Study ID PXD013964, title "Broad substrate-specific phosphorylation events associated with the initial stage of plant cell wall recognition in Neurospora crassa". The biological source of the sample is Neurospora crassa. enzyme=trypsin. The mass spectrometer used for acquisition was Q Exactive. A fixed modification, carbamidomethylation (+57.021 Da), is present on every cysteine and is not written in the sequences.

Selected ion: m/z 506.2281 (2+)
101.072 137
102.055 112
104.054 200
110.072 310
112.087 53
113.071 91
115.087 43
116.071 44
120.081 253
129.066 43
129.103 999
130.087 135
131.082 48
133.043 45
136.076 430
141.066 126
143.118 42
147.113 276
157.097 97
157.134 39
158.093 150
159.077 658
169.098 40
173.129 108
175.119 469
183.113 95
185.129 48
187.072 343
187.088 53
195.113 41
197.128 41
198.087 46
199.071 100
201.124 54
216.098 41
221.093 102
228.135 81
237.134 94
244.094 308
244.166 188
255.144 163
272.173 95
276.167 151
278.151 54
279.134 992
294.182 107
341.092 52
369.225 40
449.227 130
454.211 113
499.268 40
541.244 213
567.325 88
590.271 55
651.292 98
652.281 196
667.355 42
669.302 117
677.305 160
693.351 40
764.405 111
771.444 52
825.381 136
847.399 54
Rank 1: DAGVQSCFK - probable, 90%
Mods: only the fixed ones
Formula: C42H66N12O15S
Mass error: -7.4 ppm
Cleavages seen: 7 of 8
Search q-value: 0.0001
Protein: Guanine nucleotide-binding protein alpha-1 subunit (gna-1, Q05425)
Location: 133-141
Taxon: Neurospora crassa
Order taken from the database: D1-A2
Assigned peaks: 147.113 y1, 294.182 y2, 454.211 y3, 541.244 y4, 669.302 y5, 825.381 y7, 187.072 b2, 244.094 b3, 129.103 y1-H2O, 130.087 y1-NH3, 651.292 y5-H2O, 652.281 y5-NH3, 159.077 a2, 216.098 a3, 228.135 AGV internal, 101.072 imm. Q, 120.081 imm. F, 133.043 imm. C(cam)